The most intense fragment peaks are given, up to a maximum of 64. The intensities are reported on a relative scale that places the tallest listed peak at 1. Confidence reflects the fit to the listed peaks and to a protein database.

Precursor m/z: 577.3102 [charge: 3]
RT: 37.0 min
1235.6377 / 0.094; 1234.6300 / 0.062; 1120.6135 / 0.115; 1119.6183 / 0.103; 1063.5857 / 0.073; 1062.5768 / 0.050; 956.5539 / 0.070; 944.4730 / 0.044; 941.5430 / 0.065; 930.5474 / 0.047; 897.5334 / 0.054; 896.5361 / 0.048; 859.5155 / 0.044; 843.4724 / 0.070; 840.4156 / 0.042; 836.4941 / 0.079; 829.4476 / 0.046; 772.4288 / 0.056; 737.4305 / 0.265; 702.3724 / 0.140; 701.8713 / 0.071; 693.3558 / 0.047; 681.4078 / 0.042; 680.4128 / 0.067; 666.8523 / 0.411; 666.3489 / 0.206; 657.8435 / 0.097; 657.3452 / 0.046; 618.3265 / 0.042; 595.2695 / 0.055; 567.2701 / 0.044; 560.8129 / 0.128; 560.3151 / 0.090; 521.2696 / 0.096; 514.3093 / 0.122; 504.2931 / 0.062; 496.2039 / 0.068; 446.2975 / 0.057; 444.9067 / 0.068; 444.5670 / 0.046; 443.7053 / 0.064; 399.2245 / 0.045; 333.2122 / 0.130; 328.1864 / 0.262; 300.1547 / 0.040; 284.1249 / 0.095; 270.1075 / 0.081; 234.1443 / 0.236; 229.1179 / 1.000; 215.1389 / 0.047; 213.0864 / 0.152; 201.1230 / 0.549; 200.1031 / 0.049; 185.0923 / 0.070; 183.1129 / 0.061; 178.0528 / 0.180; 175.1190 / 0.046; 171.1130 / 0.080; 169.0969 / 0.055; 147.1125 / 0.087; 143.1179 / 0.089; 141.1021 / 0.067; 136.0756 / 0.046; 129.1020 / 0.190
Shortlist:
  VEVAPDGPEVGPHLVSK - 0.99
PTMs: none | Formula: C77H124N20O25 | Theoretical neutral mass: 1728.9046 Da | Error: +2.4 ppm | Share of listed intensity explained: 68% | Bonds covered: 13 of 16 | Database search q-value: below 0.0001 | Observed mass: 1728.909 Da
Fragment ions: 129.1020 [y1-H2O] | 141.1021 [internal AP-CO] | 143.1179 [internal VA-CO] | 147.1125 [y1] | 169.0969 [internal AP] | 171.1130 [internal VA] | 185.0923 [internal PD-CO] | 201.1230 [a2] | 213.0864 [internal PD] | 215.1389 [y4-NH3^2+] | 229.1179 [b2] | 234.1443 [y2] | 270.1075 [internal PDG] | 284.1249 [internal APD] | 300.1547 [internal EVA] | 328.1864 [b3] | 333.2122 [y3] | 399.2245 [b4] | 446.2975 [y4] | 496.2039 [internal PDGPE] | 560.3151 [y11^2+] | 595.2695 [internal PDGPEV] | 657.3452 [y13-H2O^2+] | 657.8435 [y13-NH3^2+] | 666.3489 [y13^2+] | 680.4128 [y6] | 693.3558 [y14-NH3^2+] | 701.8713 [y14^2+] | 737.4305 [y7] | 836.4941 [y8] | 1062.5768 [y10] | 1119.6183 [y11] | 1120.6135 [y11 iso1] | 1234.6300 [y12] | 1235.6377 [y12 iso1]

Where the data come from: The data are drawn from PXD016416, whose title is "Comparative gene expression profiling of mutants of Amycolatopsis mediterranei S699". Organism of origin: Amycolatopsis mediterranei S699. The protein sample was treated with trypsin for digestion. Instrument | Q Exactive.